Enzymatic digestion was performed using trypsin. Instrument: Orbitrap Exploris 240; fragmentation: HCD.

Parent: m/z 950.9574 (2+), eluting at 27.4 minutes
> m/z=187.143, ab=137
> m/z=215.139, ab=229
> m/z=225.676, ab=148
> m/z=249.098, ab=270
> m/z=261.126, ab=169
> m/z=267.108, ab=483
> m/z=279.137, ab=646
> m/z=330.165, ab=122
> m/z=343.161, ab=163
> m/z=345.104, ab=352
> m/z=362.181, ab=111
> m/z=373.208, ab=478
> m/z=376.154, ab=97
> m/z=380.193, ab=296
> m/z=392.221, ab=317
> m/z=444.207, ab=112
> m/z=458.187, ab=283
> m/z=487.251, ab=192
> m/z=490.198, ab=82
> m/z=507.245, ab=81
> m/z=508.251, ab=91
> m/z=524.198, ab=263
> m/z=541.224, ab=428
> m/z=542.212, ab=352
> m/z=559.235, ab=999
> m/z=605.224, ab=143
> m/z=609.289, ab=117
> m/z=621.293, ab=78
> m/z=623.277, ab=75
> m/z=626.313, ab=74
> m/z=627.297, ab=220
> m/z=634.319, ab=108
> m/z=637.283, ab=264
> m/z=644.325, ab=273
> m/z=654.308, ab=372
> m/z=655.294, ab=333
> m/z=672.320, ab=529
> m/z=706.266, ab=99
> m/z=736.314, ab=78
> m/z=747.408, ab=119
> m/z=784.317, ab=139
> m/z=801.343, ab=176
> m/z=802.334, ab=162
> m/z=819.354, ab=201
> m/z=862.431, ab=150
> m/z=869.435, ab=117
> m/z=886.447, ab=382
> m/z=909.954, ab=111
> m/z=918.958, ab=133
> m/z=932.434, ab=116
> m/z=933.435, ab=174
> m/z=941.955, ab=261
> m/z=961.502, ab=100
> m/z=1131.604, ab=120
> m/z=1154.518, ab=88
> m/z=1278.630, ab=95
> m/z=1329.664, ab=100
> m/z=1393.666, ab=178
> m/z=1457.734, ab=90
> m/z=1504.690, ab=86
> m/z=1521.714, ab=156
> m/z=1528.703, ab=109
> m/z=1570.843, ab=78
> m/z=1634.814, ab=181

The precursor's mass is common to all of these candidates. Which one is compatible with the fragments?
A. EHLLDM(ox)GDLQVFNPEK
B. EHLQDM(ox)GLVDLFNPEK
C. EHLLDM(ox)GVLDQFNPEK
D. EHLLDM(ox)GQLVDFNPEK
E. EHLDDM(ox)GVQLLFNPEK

B, EHLQDM(ox)GLVDLFNPEK. b and y ions matched in the spectrum: 9 for A, 18 for B, 9 for C, 10 for D and 11 for E.

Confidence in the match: 99%
Assigned peaks: 373.208 (y3); 487.251 (y4); 634.319 (y5); 747.408 (y6); 862.431 (y7); 961.502 (y8); 1131.604 (y10); 1278.630 (y11); 1393.666 (y12); 1521.714 (y13); 1634.814 (y14); 886.447 (y15++); 267.108 (b2); 380.193 (b3); 508.251 (b4); 623.277 (b5); 1154.518 (b10); 1528.703 (b13); 1329.664 (y12-CH4SO); 1457.734 (y13-CH4SO); 1504.690 (y13-NH3); 249.098 (b2-H2O); 362.181 (b3-H2O); 918.958 (parent-CH4SO++); 941.955 (parent-H2O++)